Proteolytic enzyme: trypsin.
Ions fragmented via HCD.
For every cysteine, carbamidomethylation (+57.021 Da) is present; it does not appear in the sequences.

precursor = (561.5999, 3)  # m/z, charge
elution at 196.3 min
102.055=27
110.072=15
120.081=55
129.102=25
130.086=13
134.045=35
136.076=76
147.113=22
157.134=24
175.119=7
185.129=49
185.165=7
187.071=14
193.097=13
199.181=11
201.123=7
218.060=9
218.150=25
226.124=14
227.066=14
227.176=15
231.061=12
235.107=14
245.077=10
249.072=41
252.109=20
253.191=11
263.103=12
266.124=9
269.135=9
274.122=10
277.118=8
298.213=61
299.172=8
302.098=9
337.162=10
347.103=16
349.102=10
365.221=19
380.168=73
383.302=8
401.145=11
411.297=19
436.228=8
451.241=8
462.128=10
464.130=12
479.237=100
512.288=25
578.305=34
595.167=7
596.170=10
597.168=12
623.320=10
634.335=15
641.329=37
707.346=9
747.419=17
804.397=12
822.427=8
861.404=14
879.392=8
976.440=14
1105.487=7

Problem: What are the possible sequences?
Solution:
- [Carbamyl]-AHQVVEDGYEFFAK (secure)

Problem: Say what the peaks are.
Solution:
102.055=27 imm(E)
110.072=15 imm(H)
120.081=55 imm(F)
129.102=25 y1-H2O
130.086=13 y1-NH3
134.045=35 unassigned
136.076=76 imm(Y)
147.113=22 y1
157.134=24 unassigned
175.119=7 unassigned
185.129=49 unassigned
185.165=7 unassigned
187.071=14 unassigned
193.097=13 unassigned
199.181=11 unassigned
201.123=7 y2-NH3
218.060=9 unassigned
218.150=25 y2
226.124=14 unassigned
227.066=14 internal ED-H2O
227.176=15 unassigned
231.061=12 unassigned
235.107=14 unassigned
245.077=10 internal ED
249.072=41 unassigned
252.109=20 b2
253.191=11 unassigned
263.103=12 unassigned
266.124=9 internal HQ
269.135=9 unassigned
274.122=10 unassigned
277.118=8 internal EF
298.213=61 unassigned
299.172=8 unassigned
302.098=9 internal EDG
337.162=10 unassigned
347.103=16 unassigned
349.102=10 unassigned
365.221=19 y3
380.168=73 b3
383.302=8 unassigned
401.145=11 unassigned
411.297=19 unassigned
436.228=8 unassigned
451.241=8 a4
462.128=10 unassigned
464.130=12 unassigned
479.237=100 b4
512.288=25 y4
578.305=34 b5
595.167=7 unassigned
596.170=10 unassigned
597.168=12 unassigned
623.320=10 y5-H2O
634.335=15 unassigned
641.329=37 y5
707.346=9 b6
747.419=17 unassigned
804.397=12 y6
822.427=8 unassigned
861.404=14 unassigned
879.392=8 b8
976.440=14 y8
1105.487=7 y9

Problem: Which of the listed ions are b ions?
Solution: b2, b3, b4, b5, b6 and b8.